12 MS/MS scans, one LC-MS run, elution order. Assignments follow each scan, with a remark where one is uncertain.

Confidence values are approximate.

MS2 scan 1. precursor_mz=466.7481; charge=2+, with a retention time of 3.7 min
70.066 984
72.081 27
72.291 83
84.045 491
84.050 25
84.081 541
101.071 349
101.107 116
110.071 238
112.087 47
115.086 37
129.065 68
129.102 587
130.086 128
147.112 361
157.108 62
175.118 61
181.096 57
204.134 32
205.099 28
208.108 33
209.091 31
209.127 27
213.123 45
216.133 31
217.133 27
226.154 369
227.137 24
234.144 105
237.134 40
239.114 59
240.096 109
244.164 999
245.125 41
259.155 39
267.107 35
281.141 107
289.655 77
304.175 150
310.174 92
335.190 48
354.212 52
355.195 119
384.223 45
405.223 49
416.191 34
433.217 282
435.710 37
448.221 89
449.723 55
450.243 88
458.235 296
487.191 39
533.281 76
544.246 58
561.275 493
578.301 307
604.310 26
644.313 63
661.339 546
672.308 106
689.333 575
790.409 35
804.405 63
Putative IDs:
1) RFEQQPK | secure, 99%
Modifications: none | Elemental formula: C41H65N13O12 | Calculated mass: 931.4876 Da | Matched intensity: 77% | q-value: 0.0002
Fragment ions: 147.112: y(1) | 244.164: y(2) | 304.175: b(2) | 433.217: b(3) | 561.275: b(4) | 281.141: b(4) 2+ | 689.333: b(5) | 129.102: y(1)-H2O | 130.086: y(1)-NH3 | 226.154: y(2)-H2O | 227.137: y(2)-NH3 | 354.212: y(3)-H2O | 355.195: y(3)-NH3 | 416.191: b(3)-NH3 | 544.246: b(4)-NH3 | 672.308: b(5)-NH3 | 405.223: a(3) | 533.281: a(4) | 661.339: a(5) | 458.235: prec-NH3 2+ | 70.066: immonium P | 84.045: immonium E-H2O | 84.081: immonium K-NH3 | 101.071: immonium Q | 101.107: immonium K | 112.087: immonium R-NH3

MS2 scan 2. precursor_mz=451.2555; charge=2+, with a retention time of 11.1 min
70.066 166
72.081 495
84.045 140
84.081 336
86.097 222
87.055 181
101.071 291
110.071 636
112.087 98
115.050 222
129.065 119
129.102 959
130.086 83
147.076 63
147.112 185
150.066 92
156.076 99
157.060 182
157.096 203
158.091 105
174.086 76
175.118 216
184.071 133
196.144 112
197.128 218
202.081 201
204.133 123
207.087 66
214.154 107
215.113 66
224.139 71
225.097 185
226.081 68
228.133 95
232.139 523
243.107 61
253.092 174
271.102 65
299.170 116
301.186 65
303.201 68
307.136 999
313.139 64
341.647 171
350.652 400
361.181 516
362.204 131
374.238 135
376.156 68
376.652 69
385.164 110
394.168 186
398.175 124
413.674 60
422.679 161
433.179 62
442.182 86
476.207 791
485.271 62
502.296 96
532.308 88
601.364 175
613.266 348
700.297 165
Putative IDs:
1) QLQGISQK | probable, 90%
Modifications: none | Elemental formula: C38H68N12O13 | Calculated mass: 900.5029 Da | Matched intensity: 20% | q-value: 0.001
Fragment ions: 147.112: y(1) | 362.204: y(3) | 532.308: y(5) | 129.102: y(1)-H2O | 130.086: y(1)-NH3 | 224.139: b(2)-H2O | 101.071: a(1) | 214.154: a(2) | 84.045: immonium Q-NH3 | 84.081: immonium K-NH3 | 86.097: immonium L/I

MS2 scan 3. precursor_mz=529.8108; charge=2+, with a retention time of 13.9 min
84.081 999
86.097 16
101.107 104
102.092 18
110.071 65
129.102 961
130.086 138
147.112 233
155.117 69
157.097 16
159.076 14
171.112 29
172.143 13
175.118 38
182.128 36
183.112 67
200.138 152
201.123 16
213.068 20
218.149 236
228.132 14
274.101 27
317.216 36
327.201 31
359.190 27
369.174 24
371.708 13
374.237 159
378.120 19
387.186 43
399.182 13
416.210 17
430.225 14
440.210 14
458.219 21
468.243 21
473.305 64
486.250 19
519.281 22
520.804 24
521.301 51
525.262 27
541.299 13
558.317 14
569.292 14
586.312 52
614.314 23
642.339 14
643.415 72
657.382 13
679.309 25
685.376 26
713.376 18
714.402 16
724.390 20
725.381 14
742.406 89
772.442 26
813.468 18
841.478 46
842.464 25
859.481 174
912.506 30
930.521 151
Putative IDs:
1) KASEGLVGVAK | secure, 99%
Modifications: none | Elemental formula: C46H83N13O15 | Calculated mass: 1057.6132 Da | Matched intensity: 88% | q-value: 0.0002
Fragment ions: 147.112: y(1) | 218.149: y(2) | 317.216: y(3) | 374.237: y(4) | 473.305: y(5) | 643.415: y(7) | 772.442: y(8) | 859.481: y(9) | 930.521: y(10) | 200.138: b(2) | 416.210: b(4) | 586.312: b(6) | 685.376: b(7) | 742.406: b(8) | 371.708: b(8) 2+ | 841.478: b(9) | 912.506: b(10) | 129.102: y(1)-H2O | 130.086: y(1)-NH3 | 201.123: y(2)-NH3 | 842.464: y(9)-NH3 | 182.128: b(2)-H2O | 183.112: b(2)-NH3 | 399.182: b(4)-NH3 | 569.292: b(6)-NH3 | 724.390: b(8)-H2O | 725.381: b(8)-NH3 | 101.107: a(1) | 172.143: a(2) | 558.317: a(6) | 520.804: prec-H2O 2+ | 521.301: prec-NH3 2+ | 157.097: internal VG | 159.076: internal AS | 171.112: internal GL | 228.132: internal GVA | 274.101: internal SEG | 327.201: internal GLVG | 387.186: internal SEGL | 84.081: immonium K-NH3 | 86.097: immonium L/I

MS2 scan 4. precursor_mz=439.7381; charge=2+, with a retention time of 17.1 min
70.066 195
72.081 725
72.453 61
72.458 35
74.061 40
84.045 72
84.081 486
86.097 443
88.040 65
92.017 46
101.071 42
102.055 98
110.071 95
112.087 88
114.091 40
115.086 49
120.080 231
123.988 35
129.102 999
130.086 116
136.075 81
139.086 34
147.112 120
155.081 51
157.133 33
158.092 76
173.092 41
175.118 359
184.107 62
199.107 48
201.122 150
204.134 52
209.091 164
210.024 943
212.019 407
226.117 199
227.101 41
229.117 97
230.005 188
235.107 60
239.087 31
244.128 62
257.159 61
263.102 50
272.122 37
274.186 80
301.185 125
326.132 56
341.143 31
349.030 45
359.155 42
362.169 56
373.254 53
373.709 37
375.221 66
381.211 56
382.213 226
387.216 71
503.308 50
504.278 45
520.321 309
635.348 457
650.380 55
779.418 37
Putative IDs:
1) DKDFVVR | secure, 98%
Modifications: none | Elemental formula: C39H63N11O12 | Calculated mass: 877.4658 Da | Matched intensity: 37% | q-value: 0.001
Fragment ions: 175.118: y(1) | 274.186: y(2) | 373.254: y(3) | 520.321: y(4) | 635.348: y(5) | 244.128: b(2) | 359.155: b(3) | 158.092: y(1)-NH3 | 257.159: y(2)-NH3 | 373.709: y(6)-NH3 2+ | 226.117: b(2)-H2O | 227.101: b(2)-NH3 | 341.143: b(3)-H2O | 88.040: a(1) | 362.169: internal DFV | 72.081: immonium V | 84.081: immonium K-NH3 | 112.087: immonium R-NH3 | 120.080: immonium F

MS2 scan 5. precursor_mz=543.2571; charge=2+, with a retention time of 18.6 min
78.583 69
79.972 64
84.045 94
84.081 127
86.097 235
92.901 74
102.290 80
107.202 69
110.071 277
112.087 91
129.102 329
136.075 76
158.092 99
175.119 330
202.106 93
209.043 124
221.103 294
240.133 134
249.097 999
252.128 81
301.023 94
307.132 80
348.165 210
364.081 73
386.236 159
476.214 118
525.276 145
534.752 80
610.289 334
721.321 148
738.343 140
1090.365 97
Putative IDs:
1) [Gln->pyro-Glu]-QHVQGAGSYR | probable, 90%
Modifications: cyclisation to pyroglutamate on the N-terminus | Elemental formula: C46H68N16O15 | Calculated mass: 1084.5050 Da | Matched intensity: 61% | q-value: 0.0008
Fragment ions: 175.119: y(1) | 610.289: y(6) | 738.343: y(7) | 249.097: b(2) | 348.165: b(3) | 476.214: b(4) | 158.092: y(1)-NH3 | 721.321: y(7)-NH3 | 84.045: a(1) | 221.103: a(2) | 534.752: prec-NH3 2+ | 110.071: immonium H | 112.087: immonium R-NH3 | 136.075: immonium Y

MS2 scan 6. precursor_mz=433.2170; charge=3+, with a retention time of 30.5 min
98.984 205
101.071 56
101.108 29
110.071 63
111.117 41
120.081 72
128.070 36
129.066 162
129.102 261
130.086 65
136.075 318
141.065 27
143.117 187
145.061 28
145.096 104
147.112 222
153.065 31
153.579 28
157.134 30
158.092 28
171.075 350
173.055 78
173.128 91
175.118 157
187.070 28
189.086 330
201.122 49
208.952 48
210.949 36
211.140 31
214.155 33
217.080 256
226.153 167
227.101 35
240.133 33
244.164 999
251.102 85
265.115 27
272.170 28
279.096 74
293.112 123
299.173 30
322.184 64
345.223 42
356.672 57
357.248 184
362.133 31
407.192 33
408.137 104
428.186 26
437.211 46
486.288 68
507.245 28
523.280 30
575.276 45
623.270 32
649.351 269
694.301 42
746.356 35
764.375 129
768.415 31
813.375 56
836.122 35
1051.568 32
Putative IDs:
1) NGLTVTHDDVAR | probable, 90%
Modifications: none | Elemental formula: C53H88N18O20 | Calculated mass: 1296.6422 Da | Matched intensity: 8% | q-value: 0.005
Fragment ions: 175.118: y(1) | 345.223: y(3) | 575.276: y(5) | 356.672: y(6) 2+ | 813.375: y(7) | 407.192: y(7) 2+ | 507.245: y(9) 2+ | 158.092: y(1)-NH3 | 110.071: immonium H
Further peaks fit a co-eluting peptide: TDYELPK [z=2] - 147.112: y(1) | 217.080: b(2) | 244.164: y(2) | 357.248: y(3) | 486.288: y(4) | 649.351: y(5) | 764.375: y(6)

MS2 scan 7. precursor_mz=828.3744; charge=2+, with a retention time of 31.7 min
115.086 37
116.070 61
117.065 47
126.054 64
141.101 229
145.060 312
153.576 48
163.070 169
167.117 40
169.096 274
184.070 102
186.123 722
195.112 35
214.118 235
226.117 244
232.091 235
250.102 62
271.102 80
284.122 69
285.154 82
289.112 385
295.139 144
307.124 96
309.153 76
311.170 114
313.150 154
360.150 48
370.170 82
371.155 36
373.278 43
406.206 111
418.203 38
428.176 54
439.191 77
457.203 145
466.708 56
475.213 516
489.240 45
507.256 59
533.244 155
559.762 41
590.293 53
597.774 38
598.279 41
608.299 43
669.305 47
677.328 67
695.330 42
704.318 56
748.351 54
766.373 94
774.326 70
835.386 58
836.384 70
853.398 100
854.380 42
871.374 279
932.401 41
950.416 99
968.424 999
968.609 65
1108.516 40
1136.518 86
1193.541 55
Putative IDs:
1) NVPPPNTTSASDPAGSGS | probable, 90%
Modifications: none | Elemental formula: C67H106N20O29 | Calculated mass: 1654.7435 Da | Matched intensity: 50% | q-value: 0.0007
Fragment ions: 163.070: y(2) | 250.102: y(3) | 307.124: y(4) | 475.213: y(6) | 214.118: b(2) | 311.170: b(3) | 145.060: y(2)-H2O | 232.091: y(3)-H2O | 289.112: y(4)-H2O | 360.150: y(5)-H2O | 457.203: y(6)-H2O | 186.123: a(2) | 226.117: internal PAG | 284.122: internal DPA | 295.139: internal PNT-H2O | 309.153: internal PPN | 313.150: internal PNT | 370.170: internal PAGSG | 371.155: internal ASDP | 406.206: internal PPPN | 507.256: internal PPPNT | 598.279: internal PPNTTS | 608.299: internal PPPNTT

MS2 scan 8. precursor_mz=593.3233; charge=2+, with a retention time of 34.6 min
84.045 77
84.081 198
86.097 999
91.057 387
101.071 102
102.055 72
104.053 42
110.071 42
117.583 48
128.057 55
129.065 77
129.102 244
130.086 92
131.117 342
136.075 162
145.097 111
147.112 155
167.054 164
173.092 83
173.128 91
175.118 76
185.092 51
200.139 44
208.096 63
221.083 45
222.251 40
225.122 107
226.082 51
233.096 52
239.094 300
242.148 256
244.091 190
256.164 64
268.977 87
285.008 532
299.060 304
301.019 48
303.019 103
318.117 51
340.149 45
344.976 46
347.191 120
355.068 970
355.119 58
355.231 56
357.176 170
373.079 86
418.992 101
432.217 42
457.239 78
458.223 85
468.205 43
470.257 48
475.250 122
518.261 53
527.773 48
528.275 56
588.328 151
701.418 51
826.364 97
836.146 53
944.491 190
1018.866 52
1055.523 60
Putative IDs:
1) LQDQLIQAEK | secure, 99%
Modifications: none | Elemental formula: C51H88N14O18 | Calculated mass: 1184.6401 Da | Matched intensity: 41% | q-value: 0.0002
Fragment ions: 147.112: y(1) | 347.191: y(3) | 475.250: y(4) | 588.328: y(5) | 701.418: y(6) | 944.491: y(8) | 242.148: b(2) | 357.176: b(3) | 129.102: y(1)-H2O | 130.086: y(1)-NH3 | 457.239: y(4)-H2O | 458.223: y(4)-NH3 | 1055.523: y(9)-NH3 | 527.773: y(9)-H2O 2+ | 528.275: y(9)-NH3 2+ | 225.122: b(2)-NH3 | 340.149: b(3)-NH3 | 468.205: b(4)-NH3 | 355.231: internal QLI | 470.257: internal DQLI | 84.045: immonium E-H2O | 84.081: immonium K-NH3 | 86.097: immonium L/I | 101.071: immonium Q | 102.055: immonium E

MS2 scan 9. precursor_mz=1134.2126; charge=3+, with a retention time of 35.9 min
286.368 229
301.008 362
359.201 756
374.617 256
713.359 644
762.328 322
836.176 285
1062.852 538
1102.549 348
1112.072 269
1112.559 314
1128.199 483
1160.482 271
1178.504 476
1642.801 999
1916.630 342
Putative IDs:
1) ESPEGAAHQEAAPAAGGVKPSDAVASSSKPAADSPR | uncertain, 60%
Fragment ions: 359.201: y(3) | 713.359: y(7) | 1102.549: y(11) | 1642.801: y(17) | 1112.072: y(24) 2+ | 1178.504: b(12)

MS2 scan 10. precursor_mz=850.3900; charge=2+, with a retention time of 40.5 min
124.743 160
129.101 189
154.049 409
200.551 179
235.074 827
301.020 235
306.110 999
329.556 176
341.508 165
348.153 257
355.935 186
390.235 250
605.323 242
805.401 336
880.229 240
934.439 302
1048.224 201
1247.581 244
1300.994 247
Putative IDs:
1) SM[Oxidation]AFEAIEAESQKDK | probable, 90%
Modifications: oxidation on M2 | Elemental formula: C71H114N18O28S | Calculated mass: 1698.7771 Da | Matched intensity: 58% | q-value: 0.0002
Fragment ions: 390.235: y(3) | 605.323: y(5) | 805.401: y(7) | 934.439: y(8) | 235.074: b(2) | 306.110: b(3) | 129.101: y(1)-H2O | 348.153: internal AFE

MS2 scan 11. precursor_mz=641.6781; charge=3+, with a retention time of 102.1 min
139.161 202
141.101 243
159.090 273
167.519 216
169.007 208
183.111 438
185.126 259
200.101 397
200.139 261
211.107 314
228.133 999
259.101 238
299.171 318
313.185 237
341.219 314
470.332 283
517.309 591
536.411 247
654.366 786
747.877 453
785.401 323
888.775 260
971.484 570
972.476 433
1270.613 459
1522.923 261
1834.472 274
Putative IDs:
1) LNLAQIADLWMHGSVVR | probable, 90%
Modifications: none | Elemental formula: C86H139N25O23S | Calculated mass: 1922.0196 Da | Matched intensity: 66% | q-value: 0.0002
Fragment ions: 517.309: y(5) | 654.366: y(6) | 785.401: y(7) | 971.484: y(8) | 1270.613: y(11) | 228.133: b(2) | 341.219: b(3) | 747.877: y(13)-NH3 2+ | 211.107: b(2)-NH3 | 200.139: a(2) | 185.126: internal LA | 200.101: internal AQ | 299.171: internal NLA | 313.185: internal LAQ | 159.090: immonium W

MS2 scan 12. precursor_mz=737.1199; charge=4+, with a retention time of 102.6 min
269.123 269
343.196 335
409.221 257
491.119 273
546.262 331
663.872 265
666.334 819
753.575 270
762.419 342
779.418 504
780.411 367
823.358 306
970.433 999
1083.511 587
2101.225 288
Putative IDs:
1) HSIAWAIAQSVSNQGAQLLFNYQNER | probable, 90%
Modifications: none | Elemental formula: C130H197N39O40 | Calculated mass: 2944.4580 Da | Matched intensity: 61% | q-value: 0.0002
Fragment ions: 546.262: y(4) | 823.358: y(6) | 970.433: y(7) | 1083.511: y(8) | 409.221: b(4) | 666.334: b(6) | 779.418: b(7)

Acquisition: Sampled organism(s): Nitrospira moscoviensis. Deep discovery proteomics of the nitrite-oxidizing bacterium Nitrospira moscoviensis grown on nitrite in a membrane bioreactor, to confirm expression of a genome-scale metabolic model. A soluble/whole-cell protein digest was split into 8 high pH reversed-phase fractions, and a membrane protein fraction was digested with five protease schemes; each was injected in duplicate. Soluble proteins: bead/sonication lysis, TCA precipitation, urea, DTT/IAM, trypsin, high pH RP fractionation (8 fractions). Membranes: French press, ultracentrifugation, DDM solubilisation, LysC/trypsin/chymotrypsin digests, Oasis HLB. Nano-LC DDA on Q Exactive Plus, duplicate injections. Experimental condition: run type: fraction series; strain: M-1; genome: NZ_CP011801.1; material: cells; medium: NOB mineral salts medium with nitrite; setting: membrane bioreactor, steady state; extract: soluble protein fraction, high pH reversed-phase fractionated; fraction: high pH fraction 2. Digestion protease: trypsin.